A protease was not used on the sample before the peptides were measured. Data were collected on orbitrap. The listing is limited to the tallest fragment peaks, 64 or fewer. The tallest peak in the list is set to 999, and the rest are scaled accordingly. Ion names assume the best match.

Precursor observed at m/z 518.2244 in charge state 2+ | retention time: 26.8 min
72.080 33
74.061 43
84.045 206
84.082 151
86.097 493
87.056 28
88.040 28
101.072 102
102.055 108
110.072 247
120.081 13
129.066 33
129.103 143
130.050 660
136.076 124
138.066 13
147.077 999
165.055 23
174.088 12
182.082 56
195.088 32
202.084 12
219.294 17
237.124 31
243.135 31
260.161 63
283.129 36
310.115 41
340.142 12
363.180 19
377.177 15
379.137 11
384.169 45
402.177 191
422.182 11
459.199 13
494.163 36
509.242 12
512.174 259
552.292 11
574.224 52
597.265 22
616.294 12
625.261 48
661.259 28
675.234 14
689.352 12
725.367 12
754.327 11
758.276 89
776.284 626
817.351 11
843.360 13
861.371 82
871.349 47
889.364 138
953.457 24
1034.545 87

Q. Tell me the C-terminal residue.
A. It is glutamine (Q).

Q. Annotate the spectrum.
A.
y1 +Q	147.077
y2 +L	260.161
b3 +TYH	402.177
b4 +G	459.199
b5 +D	574.224
b6 +S	661.259
b7 +D	776.284
b8 +L	889.364
y1-H2O	129.066
y1-NH3	130.050
y2-NH3	243.135
b3-H2O	384.169
b7-H2O	758.276
b8-H2O	871.349
a1	74.061
a2	237.124
a8	861.371
internal HG	195.088
internal HGD	310.115
imm Q-NH3	84.045
imm L/I	86.097
imm D	88.040
imm Q	101.072
imm H	110.072
imm Y	136.076

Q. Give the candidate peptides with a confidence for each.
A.
1. TYHGDSDLQ - 99%